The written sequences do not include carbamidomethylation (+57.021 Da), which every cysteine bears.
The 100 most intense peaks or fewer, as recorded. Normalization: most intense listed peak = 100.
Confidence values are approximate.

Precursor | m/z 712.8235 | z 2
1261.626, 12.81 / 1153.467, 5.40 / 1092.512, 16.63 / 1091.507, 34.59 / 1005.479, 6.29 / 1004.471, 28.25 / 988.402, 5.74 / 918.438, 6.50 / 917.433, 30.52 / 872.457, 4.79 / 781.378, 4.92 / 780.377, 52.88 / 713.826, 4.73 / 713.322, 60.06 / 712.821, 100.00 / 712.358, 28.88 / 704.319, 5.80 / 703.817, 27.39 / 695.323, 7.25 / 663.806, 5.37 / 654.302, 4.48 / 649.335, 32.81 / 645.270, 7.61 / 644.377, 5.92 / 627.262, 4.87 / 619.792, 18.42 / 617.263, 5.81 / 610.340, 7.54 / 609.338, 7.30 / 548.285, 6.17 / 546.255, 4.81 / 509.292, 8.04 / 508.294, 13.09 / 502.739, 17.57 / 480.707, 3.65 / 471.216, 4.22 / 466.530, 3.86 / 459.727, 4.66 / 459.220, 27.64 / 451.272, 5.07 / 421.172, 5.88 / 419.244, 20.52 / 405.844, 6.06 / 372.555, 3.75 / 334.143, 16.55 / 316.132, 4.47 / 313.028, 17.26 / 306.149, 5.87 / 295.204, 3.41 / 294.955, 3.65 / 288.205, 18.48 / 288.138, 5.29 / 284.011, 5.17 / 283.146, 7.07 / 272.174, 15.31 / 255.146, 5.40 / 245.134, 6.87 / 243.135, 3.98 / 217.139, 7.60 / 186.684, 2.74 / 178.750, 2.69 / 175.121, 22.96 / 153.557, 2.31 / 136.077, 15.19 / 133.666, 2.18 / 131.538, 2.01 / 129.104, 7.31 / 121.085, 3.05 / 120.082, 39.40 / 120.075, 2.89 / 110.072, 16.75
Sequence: [Acetyl]-GSFSSHMTEFPR (high)
Error: +9.4 ppm; Matched intensity: 73%; Source protein: Basic helix-loop-helix ARNT-like protein 2 (BMAL2, Q8WYA1); Species: Homo sapiens; Stretches of unproven order: G1-S2
Fragment ions:
immonium H: 110.07
immonium F: 120.08
immonium F M+1: 121.09
y1: 175.12
y2-NH3: 255.15
y2: 272.17
a3: 306.15
b3-H2O: 316.13
b3: 334.14
y3: 419.24
b4: 421.17
y7++: 459.22
y8++: 502.74
y9++: 546.26
y4: 548.29
y10++: 619.79
b6-H2O: 627.26
b6: 645.27
y5: 649.34
y11-H2O++: 654.30
parent-H2O++: 703.82
parent-H2O++ M+1: 704.32
parent++: 712.82
parent++ M+1: 713.32
parent++ M+2: 713.83
y6: 780.38
y6 M+1: 781.38
y7: 917.43
y7 M+1: 918.44
b9-H2O: 988.40
y8: 1004.47
y8 M+1: 1005.48
y9: 1091.51
y9 M+1: 1092.51
b10: 1153.47

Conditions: The sample comes from Homo sapiens. The peptide ions were fragmented by HCD.